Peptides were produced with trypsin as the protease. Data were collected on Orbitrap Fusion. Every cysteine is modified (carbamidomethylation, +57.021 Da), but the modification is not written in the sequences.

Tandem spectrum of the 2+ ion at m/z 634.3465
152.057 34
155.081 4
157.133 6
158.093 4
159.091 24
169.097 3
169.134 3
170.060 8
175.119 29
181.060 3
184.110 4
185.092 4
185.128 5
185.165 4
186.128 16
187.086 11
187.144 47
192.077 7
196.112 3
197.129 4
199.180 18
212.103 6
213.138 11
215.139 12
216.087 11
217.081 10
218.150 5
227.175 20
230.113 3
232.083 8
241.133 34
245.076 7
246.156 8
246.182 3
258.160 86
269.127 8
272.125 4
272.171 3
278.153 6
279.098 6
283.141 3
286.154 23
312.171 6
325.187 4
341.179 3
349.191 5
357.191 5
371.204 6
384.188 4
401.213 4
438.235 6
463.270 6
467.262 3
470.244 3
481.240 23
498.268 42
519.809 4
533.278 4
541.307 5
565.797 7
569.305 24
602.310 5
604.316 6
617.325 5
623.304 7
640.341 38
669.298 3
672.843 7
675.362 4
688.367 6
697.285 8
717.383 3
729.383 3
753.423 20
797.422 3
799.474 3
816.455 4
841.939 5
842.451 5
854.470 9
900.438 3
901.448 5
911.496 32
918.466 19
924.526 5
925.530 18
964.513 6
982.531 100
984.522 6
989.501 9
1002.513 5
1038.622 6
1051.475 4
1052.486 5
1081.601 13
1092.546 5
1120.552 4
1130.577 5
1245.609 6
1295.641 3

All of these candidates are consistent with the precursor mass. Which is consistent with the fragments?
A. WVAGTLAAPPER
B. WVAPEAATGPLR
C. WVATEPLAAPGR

Option A.

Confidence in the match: high, 90%
Ions assigned:
- y1, 175.119
- y3, 401.213
- y4, 498.268
- y5, 569.305
- y6, 640.341
- y7, 753.423
- y8, 854.470
- y9, 911.496
- y10, 982.531
- y11, 1081.601
- y11++, 541.307
- b2, 286.154
- b3, 357.191
- b10, 964.513
- y1-NH3, 158.093
- y3-NH3, 384.188
- y4-NH3, 481.240
- a2, 258.160
- int(LA-CO), 157.133
- int(AP), 169.097
- int(LA), 185.128
- int(TL-CO), 187.144
- int(TL-H2O), 197.129
- int(AGT-H2O), 212.103
- int(TL), 215.139
- int(AGT), 230.113
- imm W, 159.091